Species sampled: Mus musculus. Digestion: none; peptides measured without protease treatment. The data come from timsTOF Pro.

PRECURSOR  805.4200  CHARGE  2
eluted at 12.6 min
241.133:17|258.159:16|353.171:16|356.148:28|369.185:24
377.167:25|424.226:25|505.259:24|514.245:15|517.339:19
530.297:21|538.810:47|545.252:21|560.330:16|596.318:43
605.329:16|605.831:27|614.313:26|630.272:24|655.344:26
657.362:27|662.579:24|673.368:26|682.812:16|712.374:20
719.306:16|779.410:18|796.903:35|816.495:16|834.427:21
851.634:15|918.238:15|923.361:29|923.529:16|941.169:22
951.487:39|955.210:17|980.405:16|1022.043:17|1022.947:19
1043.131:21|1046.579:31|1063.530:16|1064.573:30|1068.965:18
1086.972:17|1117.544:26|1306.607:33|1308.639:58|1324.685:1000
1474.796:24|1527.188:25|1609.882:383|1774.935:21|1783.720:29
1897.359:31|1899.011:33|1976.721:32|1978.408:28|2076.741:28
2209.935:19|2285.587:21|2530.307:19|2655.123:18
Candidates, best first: {"WVPYINGKFKKDD": "confident, 99%"}
Mods: none
Monoisotopic mass: 1608.8300 Da
Precursor error: -2.8 ppm
Explained intensity: 45%
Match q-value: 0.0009
Source protein: Cytochrome b-c1 complex subunit 10 (Uqcr11, Q9CPX8)
Residues: 44-56
Organism: Mus musculus
Identified fragments: y3 (377.167), y4 (505.259), y8 (951.487), y9 (1064.573), y10++ (614.313), y11 (1324.685), y12++ (712.374), y9-H2O (1046.579), a2 (258.159), p-NH3++ (796.903), internal PYINGK (673.368)